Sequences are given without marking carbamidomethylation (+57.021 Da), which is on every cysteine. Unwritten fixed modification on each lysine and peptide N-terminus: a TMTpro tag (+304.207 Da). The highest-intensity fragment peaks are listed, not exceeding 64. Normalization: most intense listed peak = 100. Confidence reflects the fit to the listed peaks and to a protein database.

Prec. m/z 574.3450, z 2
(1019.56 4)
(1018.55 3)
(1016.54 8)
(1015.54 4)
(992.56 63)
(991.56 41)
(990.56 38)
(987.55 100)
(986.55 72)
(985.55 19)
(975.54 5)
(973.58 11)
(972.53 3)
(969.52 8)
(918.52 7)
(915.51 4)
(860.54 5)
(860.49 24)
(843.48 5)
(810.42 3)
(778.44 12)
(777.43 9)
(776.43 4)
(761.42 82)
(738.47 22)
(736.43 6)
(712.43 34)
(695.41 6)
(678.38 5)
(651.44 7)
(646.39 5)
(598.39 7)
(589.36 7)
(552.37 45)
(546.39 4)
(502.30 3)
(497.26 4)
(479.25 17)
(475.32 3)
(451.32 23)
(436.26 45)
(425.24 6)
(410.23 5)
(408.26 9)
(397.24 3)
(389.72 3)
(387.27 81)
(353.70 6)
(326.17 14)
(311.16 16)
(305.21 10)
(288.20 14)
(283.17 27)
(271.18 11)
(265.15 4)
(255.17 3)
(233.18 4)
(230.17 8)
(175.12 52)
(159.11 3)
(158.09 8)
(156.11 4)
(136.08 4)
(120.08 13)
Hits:
#1 MPLDVLR, 0.90
PTMs: only the fixed ones
Molecular formula: C45[13C]7H91N11[15N]2O13S
Theoretical neutral mass: 1146.6756 Da
Mass error: -0.1 ppm
Matched intensity: 38%
Bonds covered: 5 of 6
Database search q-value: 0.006
Protein match: Ras-related protein Rab-12 (Rab12, P35283)
Residues: 207-213
Annotation:
(1019.56 4) (n/a)
(1018.55 3) (n/a)
(1016.54 8) (n/a)
(1015.54 4) (n/a)
(992.56 63) (n/a)
(991.56 41) (n/a)
(990.56 38) (n/a)
(987.55 100) (n/a)
(986.55 72) (n/a)
(985.55 19) (n/a)
(975.54 5) (n/a)
(973.58 11) (b6)
(972.53 3) (n/a)
(969.52 8) (n/a)
(918.52 7) (n/a)
(915.51 4) (n/a)
(860.54 5) (n/a)
(860.49 24) (b5)
(843.48 5) (n/a)
(810.42 3) (n/a)
(778.44 12) (n/a)
(777.43 9) (n/a)
(776.43 4) (n/a)
(761.42 82) (b4)
(738.47 22) (n/a)
(736.43 6) (n/a)
(712.43 34) (y6)
(695.41 6) (y6-NH3)
(678.38 5) (n/a)
(651.44 7) (n/a)
(646.39 5) (b3)
(598.39 7) (n/a)
(589.36 7) (n/a)
(552.37 45) (n/a)
(546.39 4) (n/a)
(502.30 3) (y4)
(497.26 4) (n/a)
(479.25 17) (n/a)
(475.32 3) (n/a)
(451.32 23) (n/a)
(436.26 45) (b1)
(425.24 6) (int PLDV)
(410.23 5) (n/a)
(408.26 9) (a1)
(397.24 3) (n/a)
(389.72 3) (n/a)
(387.27 81) (y3)
(353.70 6) (n/a)
(326.17 14) (int PLD)
(311.16 16) (n/a)
(305.21 10) (whole tag)
(288.20 14) (y2)
(283.17 27) (n/a)
(271.18 11) (y2-NH3)
(265.15 4) (n/a)
(255.17 3) (n/a)
(233.18 4) (n/a)
(230.17 8) (n/a)
(175.12 52) (y1)
(159.11 3) (n/a)
(158.09 8) (y1-NH3)
(156.11 4) (n/a)
(136.08 4) (n/a)
(120.08 13) (n/a)

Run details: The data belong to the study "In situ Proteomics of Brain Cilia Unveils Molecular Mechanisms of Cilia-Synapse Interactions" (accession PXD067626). This one is from Mus musculus. Proteins were subjected to digestion with trypsin. Fragmentation by HCD.